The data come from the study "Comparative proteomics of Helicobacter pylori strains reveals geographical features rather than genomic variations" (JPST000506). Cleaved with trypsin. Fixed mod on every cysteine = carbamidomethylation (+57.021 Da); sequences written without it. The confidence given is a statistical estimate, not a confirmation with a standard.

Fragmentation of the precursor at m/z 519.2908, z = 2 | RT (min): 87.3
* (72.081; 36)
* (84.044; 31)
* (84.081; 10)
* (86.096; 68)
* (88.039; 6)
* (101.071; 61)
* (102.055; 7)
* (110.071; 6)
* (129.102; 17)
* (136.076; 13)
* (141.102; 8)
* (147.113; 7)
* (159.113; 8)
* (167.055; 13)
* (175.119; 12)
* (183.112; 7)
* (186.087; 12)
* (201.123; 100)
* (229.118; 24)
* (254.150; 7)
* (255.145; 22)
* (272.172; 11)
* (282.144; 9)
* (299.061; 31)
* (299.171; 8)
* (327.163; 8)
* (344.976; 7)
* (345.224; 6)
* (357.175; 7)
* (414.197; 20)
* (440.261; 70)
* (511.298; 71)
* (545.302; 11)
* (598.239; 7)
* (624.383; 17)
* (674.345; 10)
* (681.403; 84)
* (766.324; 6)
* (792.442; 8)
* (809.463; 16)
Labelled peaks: 175.119: y(1), 272.172: y(2), 440.261: y(4), 511.298: y(5), 624.383: y(6), 681.403: y(7), 809.463: y(8), 229.118: b(2), 357.175: b(3), 414.197: b(4), 255.145: y(2)-17, 792.442: y(8)-17, 88.039: a(1), 201.123: a(2), 186.087: int(QG), 299.171: int(LQG), 84.044: Q-17 immonium, 86.096: L/I immonium, 101.071: Q immonium
Sequence: DLQGIAPAPR [99%]
Modifications: none | Elemental formula: C45H76N14O14 | Monoisotopic mass: 1036.5665 Da | Explained intensity: 73% | Bond coverage: 7 of 9 | Protein: Chaperone protein DnaK (dnaK, P55994) | Organism: Helicobacter pylori | Residues whose order the peaks leave open: D1-L2, P7-A8